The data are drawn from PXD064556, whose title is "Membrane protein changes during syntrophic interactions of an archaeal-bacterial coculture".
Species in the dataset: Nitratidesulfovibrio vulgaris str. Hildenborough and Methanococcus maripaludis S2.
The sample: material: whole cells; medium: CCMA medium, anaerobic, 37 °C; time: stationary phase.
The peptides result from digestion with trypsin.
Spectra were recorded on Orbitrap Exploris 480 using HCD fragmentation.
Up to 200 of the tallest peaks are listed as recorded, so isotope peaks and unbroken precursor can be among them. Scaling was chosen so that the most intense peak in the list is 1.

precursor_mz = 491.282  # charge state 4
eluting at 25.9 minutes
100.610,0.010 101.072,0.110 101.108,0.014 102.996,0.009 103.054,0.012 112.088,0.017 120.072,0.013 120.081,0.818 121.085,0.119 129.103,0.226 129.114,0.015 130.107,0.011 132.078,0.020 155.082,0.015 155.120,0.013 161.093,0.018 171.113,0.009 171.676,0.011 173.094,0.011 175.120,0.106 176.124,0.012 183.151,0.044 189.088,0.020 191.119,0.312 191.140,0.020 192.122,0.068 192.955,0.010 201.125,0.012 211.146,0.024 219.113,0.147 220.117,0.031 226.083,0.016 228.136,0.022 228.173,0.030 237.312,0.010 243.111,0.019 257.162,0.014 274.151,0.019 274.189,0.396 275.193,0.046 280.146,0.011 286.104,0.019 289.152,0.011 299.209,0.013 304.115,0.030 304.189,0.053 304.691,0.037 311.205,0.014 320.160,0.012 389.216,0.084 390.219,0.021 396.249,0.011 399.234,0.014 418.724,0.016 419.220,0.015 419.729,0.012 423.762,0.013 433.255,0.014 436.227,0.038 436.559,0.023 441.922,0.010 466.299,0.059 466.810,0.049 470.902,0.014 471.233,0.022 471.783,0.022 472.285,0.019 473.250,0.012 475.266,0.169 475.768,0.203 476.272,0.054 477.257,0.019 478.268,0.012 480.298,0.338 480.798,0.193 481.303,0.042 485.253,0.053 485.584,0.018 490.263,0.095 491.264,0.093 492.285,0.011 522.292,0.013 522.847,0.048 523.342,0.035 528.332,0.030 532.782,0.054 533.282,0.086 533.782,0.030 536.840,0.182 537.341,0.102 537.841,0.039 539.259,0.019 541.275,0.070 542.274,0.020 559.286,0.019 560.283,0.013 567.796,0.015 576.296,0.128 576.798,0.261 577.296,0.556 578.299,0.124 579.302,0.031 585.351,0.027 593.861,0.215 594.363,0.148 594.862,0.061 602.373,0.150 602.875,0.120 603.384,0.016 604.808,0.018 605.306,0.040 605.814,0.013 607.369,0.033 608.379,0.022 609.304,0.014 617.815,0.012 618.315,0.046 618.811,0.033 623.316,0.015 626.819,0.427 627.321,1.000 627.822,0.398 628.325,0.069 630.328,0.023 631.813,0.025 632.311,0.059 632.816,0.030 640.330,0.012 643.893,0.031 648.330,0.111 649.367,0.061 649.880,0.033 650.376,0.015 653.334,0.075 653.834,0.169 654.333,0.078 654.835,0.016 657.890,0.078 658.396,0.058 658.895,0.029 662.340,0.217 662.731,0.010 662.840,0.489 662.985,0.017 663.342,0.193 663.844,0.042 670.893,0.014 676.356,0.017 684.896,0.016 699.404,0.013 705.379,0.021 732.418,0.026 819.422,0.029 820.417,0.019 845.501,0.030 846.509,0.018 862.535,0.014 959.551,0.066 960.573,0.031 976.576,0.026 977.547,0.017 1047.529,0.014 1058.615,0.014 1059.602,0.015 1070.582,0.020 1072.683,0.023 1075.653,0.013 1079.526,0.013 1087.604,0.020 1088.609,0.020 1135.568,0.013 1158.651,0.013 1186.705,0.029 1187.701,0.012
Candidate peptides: {"KVAFFRPIINQASTDVR": "98%"}
Mods: none
Chemical formula: C89H144N26O24
Intensity explained: 37%
Cleavages seen: 10 of 16
Protein's organism: Nitratidesulfovibrio vulgaris
Precursor neutral mass: 1961.099 Da
Order not fixed by the main ion series: K1-V2, F4-I8, S13-T14
Ion assignments: imm(Q) 101.072 | a1 101.108 | imm(R-NH3) 112.088 | imm(F) 120.081 | imm(F) iso1 121.085 | imm(R) 129.114 | y1 175.120 | y1 iso1 176.124 | b2-NH3 211.146 | b2 228.173 | y2-NH3 257.162 | y2 274.189 | y2 iso1 275.193 | y5-H2O++ 280.146 | STD-H2O internal 286.104 | y5++ 289.152 | b3 299.209 | STD internal 304.115 | y3 389.216 | y3 iso1 390.219 | b8-NH3++ 471.783 | b8-NH3++ iso1 472.285 | b8++ 480.298 | b8++ iso1 480.798 | b8++ iso2 481.303 | b9-NH3++ 528.332 | b9++ 536.840 | b9++ iso1 537.341 | b9++ iso2 537.841 | y5-H2O 559.286 | y5 577.296 | y5 iso1 578.299 | y5 iso2 579.302 | b10-NH3++ 585.351 | b10++ 593.861 | b10++ iso1 594.363 | b10++ iso2 594.862 | y6-H2O 630.328 | y6 648.330 | b11++ 657.890 | b11++ iso1 658.396 | b11++ iso2 658.895 | b12-NH3++ 684.896 | b6-NH3 732.418 | b10 1186.705 | b10 iso1 1187.701